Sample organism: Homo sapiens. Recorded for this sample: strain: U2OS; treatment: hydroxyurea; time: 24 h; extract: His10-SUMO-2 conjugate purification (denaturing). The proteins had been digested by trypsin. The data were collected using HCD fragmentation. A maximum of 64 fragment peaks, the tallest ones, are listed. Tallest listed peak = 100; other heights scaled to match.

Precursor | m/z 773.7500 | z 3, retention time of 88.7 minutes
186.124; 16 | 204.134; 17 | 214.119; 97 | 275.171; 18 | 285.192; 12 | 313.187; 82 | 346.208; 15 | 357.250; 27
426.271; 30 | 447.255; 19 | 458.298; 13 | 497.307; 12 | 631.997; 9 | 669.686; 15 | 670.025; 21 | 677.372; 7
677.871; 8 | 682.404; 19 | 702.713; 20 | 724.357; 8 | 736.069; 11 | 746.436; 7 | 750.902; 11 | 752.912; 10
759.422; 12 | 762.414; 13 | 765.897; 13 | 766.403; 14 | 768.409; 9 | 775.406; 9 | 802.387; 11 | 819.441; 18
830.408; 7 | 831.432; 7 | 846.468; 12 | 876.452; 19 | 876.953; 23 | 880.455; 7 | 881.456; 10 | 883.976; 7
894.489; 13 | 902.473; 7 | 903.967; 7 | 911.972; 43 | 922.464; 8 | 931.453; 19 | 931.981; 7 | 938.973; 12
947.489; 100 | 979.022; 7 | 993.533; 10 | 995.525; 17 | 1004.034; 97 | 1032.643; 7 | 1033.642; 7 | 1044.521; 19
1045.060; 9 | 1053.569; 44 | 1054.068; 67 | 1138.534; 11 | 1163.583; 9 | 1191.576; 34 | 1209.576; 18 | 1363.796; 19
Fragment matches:
mz,ion
204.134,y2
275.171,y3
346.208,y4
447.255,y5
846.468,y9
993.533,y10
677.372,y13++
750.902,y14++
876.452,y16++
911.972,y17++
947.489,y18++
1004.034,y19++
669.686,y19+++
1053.569,y20++
702.713,y20+++
214.119,b2
313.187,b3
426.271,b4
497.307,b5
819.441,b8
880.455,b16++
938.973,y18-NH3++
995.525,y19-NH3++
1045.060,y20-NH3++
186.124,a2
285.192,a3
670.025,y19+++ 13C
677.871,y13++ 13C
876.953,y16++ 13C
1054.068,y20++ 13C
Best hit: [Carbamyl]-AVVLAANHFGRFFTGQITAAGK [high]
Modifications: carbamylation on the N-terminus
Calculated monoisotopic mass: 2318.2284 Da
Cleavages seen: 14 of 21
Protein's organism: Homo sapiens
Neutral mass: 2318.228 Da
Residues the ladder does not order: A1-V2, N7-H8, G10-F12, T14-Q16, G21-K22